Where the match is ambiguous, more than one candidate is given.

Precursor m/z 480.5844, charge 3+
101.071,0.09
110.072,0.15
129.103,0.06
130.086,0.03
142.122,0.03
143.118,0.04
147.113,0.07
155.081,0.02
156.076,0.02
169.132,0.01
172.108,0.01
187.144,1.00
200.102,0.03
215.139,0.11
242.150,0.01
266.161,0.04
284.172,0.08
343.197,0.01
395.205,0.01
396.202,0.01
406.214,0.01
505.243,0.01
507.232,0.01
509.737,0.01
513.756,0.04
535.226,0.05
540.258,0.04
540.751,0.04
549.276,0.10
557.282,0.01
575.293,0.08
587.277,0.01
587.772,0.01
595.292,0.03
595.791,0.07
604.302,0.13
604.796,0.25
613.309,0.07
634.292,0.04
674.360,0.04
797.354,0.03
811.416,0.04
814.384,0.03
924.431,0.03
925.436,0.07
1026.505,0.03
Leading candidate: TIQATNHVYQHK
Chance of being right: 0.99
Other candidates: -
Calculated monoisotopic mass: 1438.7317 Da; Precursor mass error: -0.2 ppm; Backbone bonds with an ion: 8 of 11; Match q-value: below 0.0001; Species: Nasonia vitripennis
Ions assigned: 147.113 y1; 284.172 y2; 575.293 y4; 674.360 y5; 811.416 y6; 406.214 y6²⁺; 1026.505 y8; 513.756 y8²⁺; 549.276 y9²⁺; 613.309 y10²⁺; 215.139 b2; 343.197 b3; 129.103 y1-H2O; 130.086 y1-NH3; 266.161 y2-H2O; 395.205 y3-NH3; 557.282 y4-H2O; 505.243 y8-NH3²⁺; 604.302 y10-H2O²⁺; 604.796 y10-NH3²⁺; 187.144 a2; 172.108 int QA-CO; 200.102 int QA; 242.150 int IQ; 101.071 imm. Q; 110.072 imm. H

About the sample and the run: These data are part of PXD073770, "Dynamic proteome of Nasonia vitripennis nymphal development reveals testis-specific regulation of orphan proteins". Sample from Nasonia vitripennis. The peptides result from digestion with trypsin. Acquisition was done on Q Exactive HF.